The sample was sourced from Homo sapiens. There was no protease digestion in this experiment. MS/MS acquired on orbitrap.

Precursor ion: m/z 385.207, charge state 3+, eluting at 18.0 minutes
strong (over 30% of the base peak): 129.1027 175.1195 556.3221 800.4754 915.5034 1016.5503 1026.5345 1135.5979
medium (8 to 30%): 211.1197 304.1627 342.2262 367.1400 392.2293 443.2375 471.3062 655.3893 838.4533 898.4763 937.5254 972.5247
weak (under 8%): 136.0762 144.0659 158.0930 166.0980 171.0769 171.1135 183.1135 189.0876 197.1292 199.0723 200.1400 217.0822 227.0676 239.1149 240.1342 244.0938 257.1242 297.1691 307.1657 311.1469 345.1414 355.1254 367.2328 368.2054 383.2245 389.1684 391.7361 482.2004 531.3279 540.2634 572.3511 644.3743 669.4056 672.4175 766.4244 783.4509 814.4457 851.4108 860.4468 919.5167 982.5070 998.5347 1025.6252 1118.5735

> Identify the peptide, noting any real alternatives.
HTDQVIRER 99%

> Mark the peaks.
y1-NH3 = 158.0930 | y1 = 175.1195 | internal-TD-CO = 189.0876 | internal-TD-H2O = 199.0723 | a2 = 211.1197 | internal-TD = 217.0822 | b2 = 239.1149 | internal-DQ = 244.0938 | y2 = 304.1627 | internal-TDQ = 345.1414 | y6-H2O++ = 391.7361 | y6-NH3++ = 392.2293 | y3-NH3 = 443.2375 | b4 = 482.2004 | y4-NH3 = 556.3221 | y5-NH3 = 655.3893 | y5 = 672.4175 | y6-NH3 = 783.4509 | y6 = 800.4754 | y7-NH3 = 898.4763 | y7 = 915.5034 | y8-H2O = 998.5347 | y8 = 1016.5503